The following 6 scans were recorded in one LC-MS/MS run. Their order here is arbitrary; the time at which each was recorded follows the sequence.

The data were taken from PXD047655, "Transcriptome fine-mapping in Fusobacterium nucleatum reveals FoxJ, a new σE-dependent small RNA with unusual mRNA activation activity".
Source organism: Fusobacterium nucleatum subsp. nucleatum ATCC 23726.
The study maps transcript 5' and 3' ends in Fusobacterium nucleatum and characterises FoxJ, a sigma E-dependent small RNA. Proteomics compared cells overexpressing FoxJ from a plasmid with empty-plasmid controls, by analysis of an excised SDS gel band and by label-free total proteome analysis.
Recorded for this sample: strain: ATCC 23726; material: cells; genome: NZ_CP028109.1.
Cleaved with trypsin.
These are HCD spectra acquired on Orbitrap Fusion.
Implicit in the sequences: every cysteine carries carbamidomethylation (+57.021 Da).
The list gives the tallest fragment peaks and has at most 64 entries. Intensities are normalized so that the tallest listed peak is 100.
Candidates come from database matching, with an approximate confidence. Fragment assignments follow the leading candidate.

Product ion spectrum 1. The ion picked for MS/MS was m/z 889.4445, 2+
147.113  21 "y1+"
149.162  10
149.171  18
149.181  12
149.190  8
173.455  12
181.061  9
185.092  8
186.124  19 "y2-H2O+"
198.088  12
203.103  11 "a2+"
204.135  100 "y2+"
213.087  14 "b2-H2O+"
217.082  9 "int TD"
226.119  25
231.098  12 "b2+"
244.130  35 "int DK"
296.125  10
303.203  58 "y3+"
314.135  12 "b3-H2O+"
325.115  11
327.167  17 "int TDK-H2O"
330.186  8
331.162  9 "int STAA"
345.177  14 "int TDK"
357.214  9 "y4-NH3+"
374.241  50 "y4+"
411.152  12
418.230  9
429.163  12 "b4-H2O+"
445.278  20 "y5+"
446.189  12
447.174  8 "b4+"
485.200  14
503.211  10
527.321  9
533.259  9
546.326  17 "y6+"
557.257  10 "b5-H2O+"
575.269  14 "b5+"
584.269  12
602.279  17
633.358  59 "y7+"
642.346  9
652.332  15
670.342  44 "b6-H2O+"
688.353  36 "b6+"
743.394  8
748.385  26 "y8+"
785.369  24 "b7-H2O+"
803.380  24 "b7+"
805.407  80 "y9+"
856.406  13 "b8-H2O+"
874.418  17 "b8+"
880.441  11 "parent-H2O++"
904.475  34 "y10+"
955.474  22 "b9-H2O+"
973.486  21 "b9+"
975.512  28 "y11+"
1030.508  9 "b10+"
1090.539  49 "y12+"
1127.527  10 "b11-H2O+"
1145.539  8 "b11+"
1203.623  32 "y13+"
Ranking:
- ETTDKLDAVGN(+0.98)STAAVGK	0.99
Eluted at 49.8 min

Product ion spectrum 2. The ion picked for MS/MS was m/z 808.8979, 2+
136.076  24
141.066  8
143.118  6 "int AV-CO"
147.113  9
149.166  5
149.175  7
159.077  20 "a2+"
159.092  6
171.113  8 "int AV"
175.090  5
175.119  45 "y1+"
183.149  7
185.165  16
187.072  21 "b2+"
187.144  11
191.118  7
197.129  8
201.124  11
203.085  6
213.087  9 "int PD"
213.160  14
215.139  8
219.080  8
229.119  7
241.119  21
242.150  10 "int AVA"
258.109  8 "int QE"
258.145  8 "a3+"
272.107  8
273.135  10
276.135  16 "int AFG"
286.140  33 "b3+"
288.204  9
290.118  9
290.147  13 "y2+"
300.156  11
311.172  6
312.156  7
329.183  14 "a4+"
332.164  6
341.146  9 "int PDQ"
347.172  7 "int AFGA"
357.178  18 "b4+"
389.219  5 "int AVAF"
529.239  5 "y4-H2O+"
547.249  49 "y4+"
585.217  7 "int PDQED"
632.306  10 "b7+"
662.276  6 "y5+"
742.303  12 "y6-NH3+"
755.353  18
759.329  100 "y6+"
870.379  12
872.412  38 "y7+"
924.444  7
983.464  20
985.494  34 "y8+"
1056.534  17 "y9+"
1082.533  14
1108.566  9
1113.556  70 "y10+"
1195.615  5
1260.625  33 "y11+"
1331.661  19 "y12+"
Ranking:
- N(+0.98)AVAFGALLPDQEDR	0.98
Eluted at 101.7 min

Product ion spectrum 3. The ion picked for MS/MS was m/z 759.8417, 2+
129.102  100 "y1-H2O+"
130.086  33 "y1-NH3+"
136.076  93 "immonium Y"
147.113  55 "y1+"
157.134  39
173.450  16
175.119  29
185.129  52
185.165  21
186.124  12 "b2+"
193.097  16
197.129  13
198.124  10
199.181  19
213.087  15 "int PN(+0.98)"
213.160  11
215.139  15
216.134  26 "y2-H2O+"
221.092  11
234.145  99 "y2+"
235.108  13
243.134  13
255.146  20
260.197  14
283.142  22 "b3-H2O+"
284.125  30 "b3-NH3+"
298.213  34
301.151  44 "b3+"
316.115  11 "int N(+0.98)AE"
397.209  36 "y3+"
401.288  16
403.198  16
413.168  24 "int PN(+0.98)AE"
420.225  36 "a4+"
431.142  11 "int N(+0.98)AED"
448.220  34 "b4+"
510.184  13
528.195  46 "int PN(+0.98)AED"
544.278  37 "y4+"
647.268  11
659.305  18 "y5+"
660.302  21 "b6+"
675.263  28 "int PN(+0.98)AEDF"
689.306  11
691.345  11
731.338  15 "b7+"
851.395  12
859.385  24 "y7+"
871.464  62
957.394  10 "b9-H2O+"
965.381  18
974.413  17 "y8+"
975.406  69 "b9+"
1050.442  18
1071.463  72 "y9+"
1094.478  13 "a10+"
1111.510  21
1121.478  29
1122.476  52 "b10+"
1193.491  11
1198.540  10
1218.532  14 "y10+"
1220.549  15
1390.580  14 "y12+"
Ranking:
- KGDFPN(+0.98)AEDFYSK	0.99
Eluted at 72.5 min

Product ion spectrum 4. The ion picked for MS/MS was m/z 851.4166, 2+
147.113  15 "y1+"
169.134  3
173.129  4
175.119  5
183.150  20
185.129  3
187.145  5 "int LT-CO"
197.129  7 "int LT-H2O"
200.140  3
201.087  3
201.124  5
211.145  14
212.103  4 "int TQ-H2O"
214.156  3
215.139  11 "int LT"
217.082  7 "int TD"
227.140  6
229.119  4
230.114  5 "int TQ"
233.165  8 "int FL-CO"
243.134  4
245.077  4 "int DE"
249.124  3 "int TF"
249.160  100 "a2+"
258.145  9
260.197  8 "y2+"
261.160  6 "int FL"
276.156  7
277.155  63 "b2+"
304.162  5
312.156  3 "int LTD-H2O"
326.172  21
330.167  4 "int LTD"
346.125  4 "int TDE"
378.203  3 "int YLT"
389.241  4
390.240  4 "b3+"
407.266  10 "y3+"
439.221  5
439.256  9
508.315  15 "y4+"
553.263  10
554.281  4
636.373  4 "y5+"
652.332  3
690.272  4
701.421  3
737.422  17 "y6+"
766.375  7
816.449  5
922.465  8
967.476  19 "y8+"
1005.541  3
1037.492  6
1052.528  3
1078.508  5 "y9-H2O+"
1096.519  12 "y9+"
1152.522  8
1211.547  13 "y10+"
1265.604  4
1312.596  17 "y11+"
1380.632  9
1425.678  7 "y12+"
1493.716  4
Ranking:
- IYLTDEN(+0.98)DTQTFLK	0.95
Eluted at 86.2 min

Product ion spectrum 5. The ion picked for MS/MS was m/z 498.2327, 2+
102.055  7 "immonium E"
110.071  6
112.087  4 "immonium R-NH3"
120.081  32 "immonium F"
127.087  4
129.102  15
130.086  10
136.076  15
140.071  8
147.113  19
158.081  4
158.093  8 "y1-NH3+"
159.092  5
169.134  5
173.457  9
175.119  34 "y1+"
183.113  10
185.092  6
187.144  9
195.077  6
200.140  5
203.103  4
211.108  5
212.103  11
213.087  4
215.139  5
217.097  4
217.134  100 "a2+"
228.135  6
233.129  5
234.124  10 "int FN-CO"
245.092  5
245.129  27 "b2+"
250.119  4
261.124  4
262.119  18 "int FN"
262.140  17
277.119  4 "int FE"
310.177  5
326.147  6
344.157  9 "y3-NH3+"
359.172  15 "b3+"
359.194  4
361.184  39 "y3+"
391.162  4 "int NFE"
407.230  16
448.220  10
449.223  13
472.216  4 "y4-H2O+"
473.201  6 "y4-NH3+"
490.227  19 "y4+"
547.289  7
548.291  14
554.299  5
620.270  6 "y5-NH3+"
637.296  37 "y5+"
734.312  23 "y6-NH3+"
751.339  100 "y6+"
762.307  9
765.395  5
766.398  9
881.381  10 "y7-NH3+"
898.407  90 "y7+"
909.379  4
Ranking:
- PFNFEGER	0.99
Eluted at 64.0 min

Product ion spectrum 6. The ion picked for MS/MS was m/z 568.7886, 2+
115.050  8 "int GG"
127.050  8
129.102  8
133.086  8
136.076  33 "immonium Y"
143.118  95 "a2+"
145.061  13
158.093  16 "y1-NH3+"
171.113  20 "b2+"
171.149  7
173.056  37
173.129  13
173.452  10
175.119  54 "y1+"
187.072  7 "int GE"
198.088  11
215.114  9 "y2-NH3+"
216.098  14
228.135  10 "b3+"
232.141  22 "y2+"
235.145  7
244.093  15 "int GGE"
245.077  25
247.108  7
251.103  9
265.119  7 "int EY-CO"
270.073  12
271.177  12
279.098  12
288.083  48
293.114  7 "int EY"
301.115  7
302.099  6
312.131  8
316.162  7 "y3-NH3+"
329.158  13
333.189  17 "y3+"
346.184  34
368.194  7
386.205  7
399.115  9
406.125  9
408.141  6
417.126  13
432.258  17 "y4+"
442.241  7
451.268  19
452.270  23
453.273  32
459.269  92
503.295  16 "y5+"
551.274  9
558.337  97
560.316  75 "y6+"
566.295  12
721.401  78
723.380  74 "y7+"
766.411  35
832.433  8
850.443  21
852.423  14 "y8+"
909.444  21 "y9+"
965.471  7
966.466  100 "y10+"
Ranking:
- GIGGEYGAVTGR	0.99
Eluted at 55.7 min